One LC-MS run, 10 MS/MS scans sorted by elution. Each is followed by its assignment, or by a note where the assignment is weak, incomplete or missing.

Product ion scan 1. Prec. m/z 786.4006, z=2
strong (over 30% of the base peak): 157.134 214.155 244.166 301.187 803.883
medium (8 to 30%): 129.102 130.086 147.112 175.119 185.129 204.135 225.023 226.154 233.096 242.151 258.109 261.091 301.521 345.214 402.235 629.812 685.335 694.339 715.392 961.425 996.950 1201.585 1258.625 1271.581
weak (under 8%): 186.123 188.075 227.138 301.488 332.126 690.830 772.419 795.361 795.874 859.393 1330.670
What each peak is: 147.112 [y1] | 244.166 [y2] | 345.214 [y3] | 715.392 [y7] | 1201.585 [y11] | 1258.625 [y12] | 629.812 [y12²⁺] | 694.339 [y13²⁺] | 185.129 [b2] | 129.102 [y1-H2O] | 130.086 [y1-NH3] | 226.154 [y2-H2O] | 227.138 [y2-NH3] | 685.335 [y13-H2O²⁺] | 157.134 [a2] | 258.109 [internal-GEA]
Interpretation: ALEGDDAK[Carbamidomethyl]GEAITPK
Confidence: 0.40
Also possible: ALEGDDAKGE[Carbamidomethyl]AITPK (prob. 0.15); ALEGDD[Carbamidomethyl]AKGEAITPK (prob. 0.05); ALEGD[Carbamidomethyl]DAKGEAITPK (prob. 0.05)
Same sequence; the site is what is uncertain.
Observed mass: 1570.787 Da

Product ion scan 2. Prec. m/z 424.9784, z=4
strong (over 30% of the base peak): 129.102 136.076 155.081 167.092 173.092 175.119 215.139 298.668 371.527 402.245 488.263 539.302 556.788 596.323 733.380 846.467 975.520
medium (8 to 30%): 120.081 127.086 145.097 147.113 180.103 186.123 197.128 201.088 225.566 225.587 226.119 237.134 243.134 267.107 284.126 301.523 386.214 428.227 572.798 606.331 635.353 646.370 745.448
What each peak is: 175.119 [y1] | 402.245 [y3] | 596.323 [y4] | 298.668 [y4²⁺] | 733.380 [y5] | 846.467 [y6] | 975.520 [y7] | 488.263 [y7²⁺] | 556.788 [y8²⁺] | 371.527 [y8³⁺] | 606.331 [y9²⁺] | 428.227 [y10³⁺] | 243.134 [b2] | 215.139 [a2] | 145.097 [internal-AT-CO] | 155.081 [internal-AT-H2O] | 173.092 [internal-AT] | 201.088 [internal-EA] | 237.134 [internal-VH] | 267.107 [internal-HE]
Interpretation: LEATAVHELHH[Carbamidomethyl]NLR
Confidence: 0.70
Also possible: LEATAVHELH[Carbamidomethyl]HNLR (prob. 0.05)
Same sequence; the site is what is uncertain.
Observed mass: 1695.884 Da

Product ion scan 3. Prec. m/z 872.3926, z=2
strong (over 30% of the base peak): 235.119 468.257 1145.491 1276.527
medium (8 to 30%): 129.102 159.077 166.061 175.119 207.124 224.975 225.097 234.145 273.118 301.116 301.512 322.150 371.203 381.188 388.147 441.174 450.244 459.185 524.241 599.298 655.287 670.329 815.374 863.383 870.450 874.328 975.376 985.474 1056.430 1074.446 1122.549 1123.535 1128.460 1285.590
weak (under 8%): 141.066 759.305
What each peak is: 234.145 [y2] | 371.203 [y3] | 468.257 [y4] | 599.298 [y5] | 670.329 [y6] | 870.450 [y8] | 985.474 [y9] | 1122.549 [y10] | 1285.590 [y11] | 815.374 [y15²⁺] | 301.116 [b3] | 388.147 [b4] | 459.185 [b5] | 759.305 [b7] | 874.328 [b8] | 975.376 [b9] | 1074.446 [b10] | 1145.491 [b11] | 1276.527 [b12] | 129.102 [y1-H2O] | 450.244 [y4-H2O] | 441.174 [b5-H2O] | 1056.430 [b10-H2O] | 1128.460 [b11-NH3] | 273.118 [a3] | 863.383 [parent-H2O²⁺] | 141.066 [internal-SA-H2O] | 159.077 [internal-SA] | 207.124 [internal-PH-CO] | 225.097 [internal-HS] | 235.119 [internal-PH] | 322.150 [internal-PHS]
Interpretation: NAN[Deamidated]SAYHDTVAMPHSK
Confidence: 0.55
Also possible: N[Deamidated]ANSAYHDTVAMPHSK (prob. 0.40)
Same sequence; the site is what is uncertain.
Observed mass: 1742.771 Da

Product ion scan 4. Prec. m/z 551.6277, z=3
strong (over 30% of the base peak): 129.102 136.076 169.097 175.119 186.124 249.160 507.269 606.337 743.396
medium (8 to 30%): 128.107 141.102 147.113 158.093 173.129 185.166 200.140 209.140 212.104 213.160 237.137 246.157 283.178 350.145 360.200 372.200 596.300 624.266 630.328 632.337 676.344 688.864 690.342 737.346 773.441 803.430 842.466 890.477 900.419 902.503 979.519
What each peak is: 175.119 [y1] | 360.200 [y4] | 507.269 [y5] | 606.337 [y6] | 743.396 [y7] | 372.200 [y7²⁺] | 842.466 [y8] | 979.519 [y9] | 596.300 [y11²⁺] | 688.864 [y12²⁺] | 158.093 [y1-NH3] | 249.160 [a2] | 209.140 [internal-HV-CO] | 237.137 [internal-HV] | 283.178 [internal-K[Carbamidomethyl]P] | 350.145 [internal-PDH] | 136.076 [imm(Y)]
Interpretation: YIK[Carbamidomethyl]PDHVHVFAGGR
Confidence: 0.65
Also possible: [Carbamidomethyl]-YIKPDHVHVFAGGR (prob. 0.20)
Same sequence; the site is what is uncertain.
Observed mass: 1651.861 Da

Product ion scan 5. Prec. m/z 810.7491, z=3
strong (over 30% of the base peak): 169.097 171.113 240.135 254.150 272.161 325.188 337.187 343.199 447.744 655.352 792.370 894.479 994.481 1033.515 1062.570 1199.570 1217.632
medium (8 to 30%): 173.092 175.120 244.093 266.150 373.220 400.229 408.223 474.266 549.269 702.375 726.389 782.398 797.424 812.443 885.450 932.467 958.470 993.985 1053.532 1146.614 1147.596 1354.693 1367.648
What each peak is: 175.120 [y1] | 373.220 [y3] | 474.266 [y4] | 702.375 [y6] | 932.467 [y8] | 1033.515 [y9] | 1146.614 [y10] | 1217.632 [y11] | 1354.693 [y12] | 958.470 [y18²⁺] | 993.985 [y19²⁺] | 171.113 [b2] | 272.161 [b3] | 343.199 [b4] | 254.150 [b3-H2O] | 325.188 [b4-H2O] | 994.481 [y19²⁺ 13C]
Interpretation: AVTAVATGSTTNHALTTEVETPTR selected as M+2
Confidence: 0.85
Also possible: AVTAVATGSTTN[Deamidated]HALTTEVETPTR selected as M+1 (prob. 0.10)
Deamidation and a 13C precursor both add about 1 Da.
Modified residues: none; Elemental formula: C101H170N30O39; Monoisotopic mass: 2427.2241 Da; Intensity explained: 38%; Observed mass: 2429.225 Da (M+2 peak)

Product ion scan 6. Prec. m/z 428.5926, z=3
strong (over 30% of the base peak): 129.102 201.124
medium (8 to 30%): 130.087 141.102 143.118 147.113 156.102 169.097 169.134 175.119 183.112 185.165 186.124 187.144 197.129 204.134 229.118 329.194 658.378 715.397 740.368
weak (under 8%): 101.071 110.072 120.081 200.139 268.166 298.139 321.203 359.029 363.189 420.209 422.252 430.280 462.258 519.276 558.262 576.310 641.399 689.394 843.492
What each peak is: 147.113 [y1] | 363.189 [y3] | 462.258 [y4] | 658.378 [y6] | 843.492 [y7] | 422.252 [y7²⁺] | 229.118 [b2] | 129.102 [y1-H2O] | 130.087 [y1-NH3] | 201.124 [a2]
Interpretation: DILVK[Carbamidomethyl]PVVSEK
Confidence: 0.55
Also possible: DILVKPVVSE[Carbamidomethyl]K (prob. 0.20)
Same sequence; the site is what is uncertain.
Observed mass: 1282.756 Da

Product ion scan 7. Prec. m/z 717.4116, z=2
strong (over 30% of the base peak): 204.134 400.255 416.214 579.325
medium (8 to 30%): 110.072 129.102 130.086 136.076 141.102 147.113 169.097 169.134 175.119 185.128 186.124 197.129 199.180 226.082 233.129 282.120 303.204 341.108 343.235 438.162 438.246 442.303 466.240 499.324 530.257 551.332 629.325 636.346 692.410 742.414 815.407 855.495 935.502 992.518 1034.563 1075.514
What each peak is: no assignments
Interpretation: no reliable match
Observed mass: 1432.809 Da

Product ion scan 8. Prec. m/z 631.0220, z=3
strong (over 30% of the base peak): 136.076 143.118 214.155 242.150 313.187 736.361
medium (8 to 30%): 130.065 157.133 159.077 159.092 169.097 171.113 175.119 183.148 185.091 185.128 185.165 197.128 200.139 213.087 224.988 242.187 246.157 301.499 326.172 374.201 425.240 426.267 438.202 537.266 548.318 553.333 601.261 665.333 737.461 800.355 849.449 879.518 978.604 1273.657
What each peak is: 438.202 [y4] | 601.261 [y5] | 800.355 [y7] | 171.113 [b1] | 242.150 [b2] | 313.187 [b3] | 426.267 [b4] | 879.518 [b8] | 978.604 [b9] | 374.201 [y4-CH4SO] | 537.266 [y5-CH4SO] | 736.361 [y7-CH4SO] | 849.449 [y8-CH4SO] | 143.118 [a1] | 214.155 [a2] | 157.133 [internal-AL-CO] | 185.091 [internal-PD-CO] | 185.128 [internal-AL] | 213.087 [internal-PD] | 242.187 [internal-LK] | 326.172 [internal-PDL] | 425.240 [internal-PDLV] | 136.076 [imm(Y)]
Interpretation: [Carbamidomethyl]-IAALKPDLVIAQYSGM[Oxidation]K
Confidence: 0.85
Modified residues: carbamidomethylation on the N-terminus and oxidation on M16; Elemental formula: C85H143N21O25S; Monoisotopic mass: 1890.0285 Da; Precursor mass error: +8.3 ppm; Intensity explained: 68%; Observed mass: 1890.044 Da

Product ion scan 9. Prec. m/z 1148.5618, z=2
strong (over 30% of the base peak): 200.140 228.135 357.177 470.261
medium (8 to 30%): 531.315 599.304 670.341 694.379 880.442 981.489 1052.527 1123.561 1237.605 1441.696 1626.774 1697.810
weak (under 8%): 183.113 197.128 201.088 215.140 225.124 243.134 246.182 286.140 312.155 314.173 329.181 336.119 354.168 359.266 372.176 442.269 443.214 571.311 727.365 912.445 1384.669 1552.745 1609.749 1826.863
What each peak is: 246.182 [y2] | 359.266 [y3] | 531.315 [y5] | 694.379 [y6] | 880.442 [y8] | 981.489 [y9] | 1052.527 [y10] | 1123.561 [y11] | 1237.605 [y12] | 1384.669 [y13] | 1441.696 [y14] | 1626.774 [y16] | 1697.810 [y17] | 1826.863 [y18] | 228.135 [b2] | 357.177 [b3] | 470.261 [b4] | 599.304 [b5] | 670.341 [b6] | 727.365 [b7] | 912.445 [b9] | 1609.749 [y16-NH3] | 200.140 [a2] | 329.181 [a3] | 442.269 [a4] | 571.311 [a5] | 201.088 [internal-AE] | 215.140 [internal-EL-CO] | 225.124 [internal-EL-H2O] | 243.134 [internal-EL] | 286.140 [internal-GDL] | 314.173 [internal-AEL] | 336.119 [internal-YGD] | 354.168 [internal-ELE-H2O] | 372.176 [internal-ELE] | 443.214 [internal-AELE]
Interpretation: [Carbamidomethyl]-VAELEAGQGFNAATGEYGDLVK
Confidence: 0.70
Observed mass: 2295.109 Da

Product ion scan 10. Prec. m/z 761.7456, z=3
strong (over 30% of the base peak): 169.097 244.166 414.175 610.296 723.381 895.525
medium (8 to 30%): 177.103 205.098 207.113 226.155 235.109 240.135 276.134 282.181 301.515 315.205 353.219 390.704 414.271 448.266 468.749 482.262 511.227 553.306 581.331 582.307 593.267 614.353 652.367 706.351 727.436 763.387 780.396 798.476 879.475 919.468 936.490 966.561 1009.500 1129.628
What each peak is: 244.166 [y2] | 315.205 [y3] | 414.271 [y4] | 614.353 [y6] | 727.436 [y7] | 798.476 [y8] | 895.525 [y9] | 448.266 [y9²⁺] | 966.561 [y10] | 1129.628 [y11] | 414.175 [b4] | 511.227 [b5] | 610.296 [b6] | 723.381 [b7] | 780.396 [b8] | 879.475 [b9] | 936.490 [b10] | 226.155 [y2-H2O] | 593.267 [b6-NH3] | 706.351 [b7-NH3] | 919.468 [b10-NH3] | 169.097 [internal-AP] | 177.103 [internal-GF-CO] | 205.098 [internal-GF] | 207.113 [internal-AY-CO] | 235.109 [internal-AY] | 240.135 [internal-APA] | 276.134 [internal-GFA] | 282.181 [internal-PAI] | 353.219 [internal-APAI] | 482.262 [internal-PAIAE] | 581.331 [internal-PAIAEV]
Interpretation: [Carbamidomethyl]-AGNNPVIGVGFAYAPAIAEVAPK
Confidence: 0.75
Observed mass: 2282.215 Da

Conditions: Organism(s): Streptomyces peucetius subsp. caesius. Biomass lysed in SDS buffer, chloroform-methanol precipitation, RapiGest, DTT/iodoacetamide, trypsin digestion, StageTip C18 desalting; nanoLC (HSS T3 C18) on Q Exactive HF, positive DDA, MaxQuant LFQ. Enzymatic digestion was performed using trypsin. Which instrument and fragmentation? Q Exactive HF and HCD.